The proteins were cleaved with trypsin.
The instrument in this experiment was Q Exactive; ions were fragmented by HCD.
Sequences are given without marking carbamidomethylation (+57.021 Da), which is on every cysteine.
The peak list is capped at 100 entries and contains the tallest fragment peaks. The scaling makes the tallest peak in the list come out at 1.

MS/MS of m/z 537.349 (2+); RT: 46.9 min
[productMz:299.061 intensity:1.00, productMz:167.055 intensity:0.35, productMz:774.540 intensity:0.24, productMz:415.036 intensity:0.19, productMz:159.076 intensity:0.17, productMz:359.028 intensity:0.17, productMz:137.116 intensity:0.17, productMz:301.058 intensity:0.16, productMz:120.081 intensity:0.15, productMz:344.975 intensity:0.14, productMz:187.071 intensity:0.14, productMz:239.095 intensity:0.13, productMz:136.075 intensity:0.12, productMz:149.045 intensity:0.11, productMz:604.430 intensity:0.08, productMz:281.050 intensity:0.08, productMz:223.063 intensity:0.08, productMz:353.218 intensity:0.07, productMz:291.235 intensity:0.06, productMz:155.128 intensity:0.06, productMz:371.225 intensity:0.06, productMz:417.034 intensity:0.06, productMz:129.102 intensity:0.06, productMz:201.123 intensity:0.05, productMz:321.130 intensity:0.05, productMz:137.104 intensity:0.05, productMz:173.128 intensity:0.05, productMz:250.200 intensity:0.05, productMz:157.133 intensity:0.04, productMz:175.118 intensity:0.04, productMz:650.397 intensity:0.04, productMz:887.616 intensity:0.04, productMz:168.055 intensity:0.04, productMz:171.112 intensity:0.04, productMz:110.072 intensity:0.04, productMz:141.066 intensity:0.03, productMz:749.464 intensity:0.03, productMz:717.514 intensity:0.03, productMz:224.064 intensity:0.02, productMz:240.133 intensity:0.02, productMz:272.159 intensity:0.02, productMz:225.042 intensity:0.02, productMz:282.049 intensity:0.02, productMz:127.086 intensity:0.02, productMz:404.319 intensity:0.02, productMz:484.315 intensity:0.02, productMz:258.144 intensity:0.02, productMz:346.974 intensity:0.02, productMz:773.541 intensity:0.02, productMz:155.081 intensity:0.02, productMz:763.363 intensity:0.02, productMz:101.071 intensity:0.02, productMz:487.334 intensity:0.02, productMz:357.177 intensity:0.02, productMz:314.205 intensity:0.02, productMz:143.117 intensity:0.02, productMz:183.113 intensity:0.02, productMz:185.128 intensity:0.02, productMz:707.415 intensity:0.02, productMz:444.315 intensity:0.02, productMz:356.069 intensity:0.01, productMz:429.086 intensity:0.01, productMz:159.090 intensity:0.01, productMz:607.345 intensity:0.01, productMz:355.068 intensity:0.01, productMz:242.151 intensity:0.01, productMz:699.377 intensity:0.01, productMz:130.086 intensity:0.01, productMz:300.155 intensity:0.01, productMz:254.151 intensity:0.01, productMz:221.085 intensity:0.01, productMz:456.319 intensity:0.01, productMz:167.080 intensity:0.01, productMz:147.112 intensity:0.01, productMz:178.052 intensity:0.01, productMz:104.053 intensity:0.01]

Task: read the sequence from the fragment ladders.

Taking the precursor at m/z 537.349 with its charge of 2+, we get a neutral mass of 1072.683 Da.

y ladder, read from the C-terminal end, beginning with water plus a proton (19.018):
y1 155.128: +136.110 = K(+8.01)
y2 291.235: +136.107 = K(+8.01)
y3 404.319: +113.084 = L/I
y5 604.430: +200.111 = a gap that may be L/I + S, or T + V (this step gives no order)
y6 717.514: +113.084 = L/I
y7 774.540: +57.026 = G
y8 887.616: +113.076 = L/I
Intact peptide (MH+) less the final y ion: 186.07 = a gap that may be W, or A + D, or E + G (this step gives no order)

The b series goes from the N-terminus, and its starting value is a proton (1.007):
b? 187.071: +186.064 = a gap that may be W, or A + D, or E + G (this step gives no order)
b? 300.155: +113.084 = L/I
b? 357.177: +57.022 = G

So far the sequence reads [186.064]LGL[200.111]LK[+8.0142]K[+8.0142], with masses in place of the unread parts. Leu and Ile weigh the same, so both are written L.

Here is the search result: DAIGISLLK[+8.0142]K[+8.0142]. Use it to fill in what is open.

DA weighs 186.064, for the gap of 186.064.
SL weighs 200.116, for the gap of 200.111.
Peptide mass: 1072.683 Da (calculated).

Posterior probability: 0.99
Explained peaks: 774.540 y7 | 159.076 a2 | 137.116 y1-H2O | 187.071 b2 | 604.430 y5 | 291.235 y2 | 155.128 y1 | 887.616 y8 | 717.514 y6 | 272.159 a3 | 404.319 y3 | 357.177 b4 | 444.315 y8++ | 300.155 b3